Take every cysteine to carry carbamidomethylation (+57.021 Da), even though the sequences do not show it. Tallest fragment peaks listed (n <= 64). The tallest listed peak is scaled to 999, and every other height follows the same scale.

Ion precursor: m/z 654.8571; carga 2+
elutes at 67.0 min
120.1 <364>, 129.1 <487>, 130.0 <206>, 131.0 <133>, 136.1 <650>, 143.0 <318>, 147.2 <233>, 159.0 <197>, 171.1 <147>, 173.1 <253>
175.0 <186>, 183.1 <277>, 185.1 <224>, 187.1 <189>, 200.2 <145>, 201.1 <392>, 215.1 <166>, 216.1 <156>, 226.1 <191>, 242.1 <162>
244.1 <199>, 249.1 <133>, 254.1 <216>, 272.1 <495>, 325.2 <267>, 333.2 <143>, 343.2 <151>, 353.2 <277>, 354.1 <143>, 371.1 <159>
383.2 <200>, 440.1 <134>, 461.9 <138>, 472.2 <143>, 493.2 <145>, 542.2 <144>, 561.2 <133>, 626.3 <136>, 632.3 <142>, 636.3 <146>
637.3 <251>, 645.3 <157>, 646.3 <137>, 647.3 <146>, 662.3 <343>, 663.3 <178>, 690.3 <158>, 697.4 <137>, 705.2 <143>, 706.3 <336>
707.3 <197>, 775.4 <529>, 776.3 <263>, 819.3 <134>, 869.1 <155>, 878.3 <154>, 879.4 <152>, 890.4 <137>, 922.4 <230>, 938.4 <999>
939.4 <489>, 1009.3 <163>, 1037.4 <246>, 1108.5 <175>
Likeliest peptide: EAAVYLTDLVSK
Est. probability: 0.99
Mods: none
Elemental formula: C59H97N13O20
Calculated mass: 1307.6973 Da
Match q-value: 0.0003
Species: Exaiptasia diaphana
Observed mass: 1307.700 Da
Stretches of unproven order: E1-A2, D8-L9, V10-S11
Peak identities: 129.1 is y1-H2O, 136.1 is imm(Y), 147.2 is y1, 173.1 is a2, 183.1 is b2-H2O, 201.1 is b2, 244.1 is a3, 254.1 is b3-H2O, 272.1 is b3, 333.2 is y3, 343.2 is a4, 353.2 is b4-H2O, 371.1 is b4, 561.2 is y5, 647.3 is b6, 662.3 is y6, 663.3 is y6 isotope, 775.4 is y7, 776.3 is y7 isotope, 938.4 is y8, 939.4 is y8 isotope, 1037.4 is y9, 1108.5 is y10

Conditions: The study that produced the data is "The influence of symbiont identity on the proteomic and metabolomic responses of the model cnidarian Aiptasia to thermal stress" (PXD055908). The sample comes from Exaiptasia diaphana. Experimental condition: material: host tissue fraction (symbionts removed). The digestion used trypsin. Run on Orbitrap Fusion Lumos, fragmented with HCD. Expect fragment mass errors of up to 0.5 m/z.